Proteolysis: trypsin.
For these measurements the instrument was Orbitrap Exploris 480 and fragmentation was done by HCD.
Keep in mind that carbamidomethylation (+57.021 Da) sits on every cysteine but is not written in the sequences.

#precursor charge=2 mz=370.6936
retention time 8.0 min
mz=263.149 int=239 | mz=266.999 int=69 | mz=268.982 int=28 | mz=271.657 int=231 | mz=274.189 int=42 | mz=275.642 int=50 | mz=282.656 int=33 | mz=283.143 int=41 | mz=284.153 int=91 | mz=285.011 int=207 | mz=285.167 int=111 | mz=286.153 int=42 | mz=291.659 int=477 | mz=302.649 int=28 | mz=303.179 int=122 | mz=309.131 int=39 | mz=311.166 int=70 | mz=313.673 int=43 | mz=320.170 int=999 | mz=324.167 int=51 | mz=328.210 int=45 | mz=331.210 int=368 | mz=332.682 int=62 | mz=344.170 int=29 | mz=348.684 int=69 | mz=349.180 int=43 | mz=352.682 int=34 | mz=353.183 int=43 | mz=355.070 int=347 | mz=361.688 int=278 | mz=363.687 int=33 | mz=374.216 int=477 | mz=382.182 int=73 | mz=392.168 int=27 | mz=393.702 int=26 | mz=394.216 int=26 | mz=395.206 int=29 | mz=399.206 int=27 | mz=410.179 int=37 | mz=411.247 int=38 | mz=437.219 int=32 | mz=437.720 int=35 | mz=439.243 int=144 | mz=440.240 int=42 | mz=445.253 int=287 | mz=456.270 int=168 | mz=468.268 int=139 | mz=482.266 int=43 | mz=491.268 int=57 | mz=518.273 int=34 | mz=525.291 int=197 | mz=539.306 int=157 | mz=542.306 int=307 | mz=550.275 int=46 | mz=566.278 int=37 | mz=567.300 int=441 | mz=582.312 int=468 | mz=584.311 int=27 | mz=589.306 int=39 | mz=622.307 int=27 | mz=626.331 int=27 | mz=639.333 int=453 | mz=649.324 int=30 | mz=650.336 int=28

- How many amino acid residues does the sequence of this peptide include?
  Its length is 8 residues.

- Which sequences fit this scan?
  TGGGHGVR [99%]

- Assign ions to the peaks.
  320.170 y7++, 291.659 y6++, 582.312 y6, 639.333 y7, 331.210 y3, 361.688 parent-H2O++, 263.149 y5++, 525.291 y5, 468.268 y4, 382.182 a5, 274.189 y2, 283.143 y6-NH3++, 309.131 internal-GGGH, 410.179 b5, 392.168 b5-H2O, 622.307 y7-NH3

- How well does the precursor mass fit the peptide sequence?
  By calculation the m/z is 370.6935, which means an error of +0.2 ppm.